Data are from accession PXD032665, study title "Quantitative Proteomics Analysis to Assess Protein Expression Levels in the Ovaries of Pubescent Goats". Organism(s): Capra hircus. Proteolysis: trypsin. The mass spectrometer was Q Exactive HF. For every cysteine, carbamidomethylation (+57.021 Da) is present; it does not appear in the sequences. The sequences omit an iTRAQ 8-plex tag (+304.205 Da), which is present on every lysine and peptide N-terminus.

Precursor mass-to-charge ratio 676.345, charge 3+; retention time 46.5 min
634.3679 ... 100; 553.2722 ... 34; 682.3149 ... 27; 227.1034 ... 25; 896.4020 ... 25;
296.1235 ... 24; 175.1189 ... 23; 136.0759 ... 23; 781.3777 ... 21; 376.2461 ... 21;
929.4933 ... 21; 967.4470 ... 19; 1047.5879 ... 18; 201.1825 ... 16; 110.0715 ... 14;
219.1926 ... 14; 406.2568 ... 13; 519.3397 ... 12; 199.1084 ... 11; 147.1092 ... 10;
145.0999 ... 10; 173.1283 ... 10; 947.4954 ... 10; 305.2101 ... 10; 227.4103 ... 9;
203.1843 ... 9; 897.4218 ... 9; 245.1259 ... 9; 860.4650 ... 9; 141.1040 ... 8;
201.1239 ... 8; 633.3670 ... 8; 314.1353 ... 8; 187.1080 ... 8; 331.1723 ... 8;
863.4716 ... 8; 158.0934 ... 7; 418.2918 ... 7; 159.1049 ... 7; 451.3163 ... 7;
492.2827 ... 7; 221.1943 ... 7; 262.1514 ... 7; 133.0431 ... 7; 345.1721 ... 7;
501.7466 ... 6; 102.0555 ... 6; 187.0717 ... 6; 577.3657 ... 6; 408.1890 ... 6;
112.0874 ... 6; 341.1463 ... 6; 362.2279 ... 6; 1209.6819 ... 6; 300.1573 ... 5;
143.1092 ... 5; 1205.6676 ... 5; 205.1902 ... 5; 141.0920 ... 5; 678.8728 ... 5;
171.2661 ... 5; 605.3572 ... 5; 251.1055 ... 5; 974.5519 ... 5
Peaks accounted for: y1 175.12 | y2 262.15 | y5 553.27 | y6 682.31 | y7 781.38 | y8 896.40 | y9 967.45 | b1 406.26 | b2 519.34 | b3 634.37 | b5 860.47 | b6 947.50 | y1-NH3 158.09 | y2-NH3 245.13 | y3-NH3 408.19 | b6-H2O 929.49 | int SL-CO 173.13 | int AD 187.07 | int PE-CO 199.11 | int SL 201.12 | int PE 227.10 | int PES-H2O 296.12 | int LAD 300.16 | int PES 314.14 | E immonium 102.06 | R-NH3 immonium 112.09 | Y immonium 136.08 | intact tag 305.21
Ranking:
1. TLDPESLADVEGAYSR, probability 99%
PTMs: only the fixed ones | Calculated monoisotopic mass: 2026.0162 Da | Share of listed intensity explained: 62% | Cleavages seen: 12 of 15 | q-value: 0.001 | Stretches of unproven order: P4-E5, G12-Y14